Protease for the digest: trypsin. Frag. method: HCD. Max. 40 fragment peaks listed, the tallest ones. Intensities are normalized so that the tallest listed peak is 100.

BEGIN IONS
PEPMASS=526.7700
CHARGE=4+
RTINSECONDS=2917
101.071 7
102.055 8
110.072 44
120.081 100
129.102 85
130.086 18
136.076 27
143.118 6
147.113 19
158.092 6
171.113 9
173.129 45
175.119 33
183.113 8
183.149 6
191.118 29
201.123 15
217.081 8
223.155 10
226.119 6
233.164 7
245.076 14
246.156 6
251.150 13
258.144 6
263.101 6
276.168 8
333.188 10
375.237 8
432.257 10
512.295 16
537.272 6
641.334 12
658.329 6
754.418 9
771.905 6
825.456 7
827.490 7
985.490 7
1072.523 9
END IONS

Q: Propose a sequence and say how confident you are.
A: AFDEVKVDKSC[Carbamidomethyl]ALEHVTR (confident, 99%)

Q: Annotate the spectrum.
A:
102.055 → immonium E
110.072 → immonium H
120.081 → immonium F
158.092 → y1-NH3
173.129 → internal-VT-CO
175.119 → y1
183.113 → internal-VT-H2O
191.118 → a2
201.123 → internal-VT
217.081 → internal-DE-CO
245.076 → internal-DE
263.101 → internal-FD
276.168 → y2
375.237 → y3
512.295 → y4
641.334 → y5
658.329 → y11^2
754.418 → y6
771.905 → y13^2
825.456 → y7
985.490 → y8
1072.523 → y9

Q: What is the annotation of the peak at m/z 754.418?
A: Identity of m/z 754.418: y6 - the last 6 residues (LEHVTR), charge 1+.

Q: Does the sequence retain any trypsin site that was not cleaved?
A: 2, on the C-terminal side of K6 and K9.

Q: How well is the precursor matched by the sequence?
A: m/z (calc) = 526.7677; error = +4.3 ppm.

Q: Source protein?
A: Pleckstrin homology domain-containing family O member 2 (PLEKHO2, Q8TD55), residues 125 to 142.